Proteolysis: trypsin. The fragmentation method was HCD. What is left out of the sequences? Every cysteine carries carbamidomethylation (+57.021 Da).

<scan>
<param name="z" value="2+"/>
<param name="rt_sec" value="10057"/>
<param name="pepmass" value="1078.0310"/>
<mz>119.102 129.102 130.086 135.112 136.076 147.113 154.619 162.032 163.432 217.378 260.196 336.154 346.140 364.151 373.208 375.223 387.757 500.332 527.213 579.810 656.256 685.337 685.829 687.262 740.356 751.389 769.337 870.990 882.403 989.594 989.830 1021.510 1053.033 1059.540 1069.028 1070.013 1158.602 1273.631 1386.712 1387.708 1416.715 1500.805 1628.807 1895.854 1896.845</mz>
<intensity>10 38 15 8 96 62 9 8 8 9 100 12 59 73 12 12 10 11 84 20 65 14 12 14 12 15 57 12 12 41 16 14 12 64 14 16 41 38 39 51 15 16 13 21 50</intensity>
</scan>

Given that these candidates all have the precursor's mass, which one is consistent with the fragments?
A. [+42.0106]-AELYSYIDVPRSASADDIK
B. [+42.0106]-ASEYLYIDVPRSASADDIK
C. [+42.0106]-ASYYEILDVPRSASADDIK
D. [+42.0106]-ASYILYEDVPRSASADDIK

[+42.0106]-ASYYEILDVPRSASADDIK, choice C. b and y ion matches: 11 for A, 11 for B, 14 for C and 10 for D.

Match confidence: high, 99%
Marked peaks: 260.196 (y2) | 136.076 (immonium Y) | 527.213 (b4) | 364.151 (b3) | 656.256 (b5) | 1059.540 (y10) | 147.113 (y1) | 346.140 (b3-H2O) | 769.337 (b6) | 1387.708 (y13 iso1) | 1158.602 (y11) | 1386.712 (y13) | 129.102 (y1-H2O) | 1273.631 (y12) | 1895.854 (b17) | 579.810 (y11^2) | 130.086 (y1-NH3) | 1021.510 (y18^2) | 1069.028 (prec-H2O^2) | 882.403 (b16-NH3^2) | 375.223 (y3) | 336.154 (a3)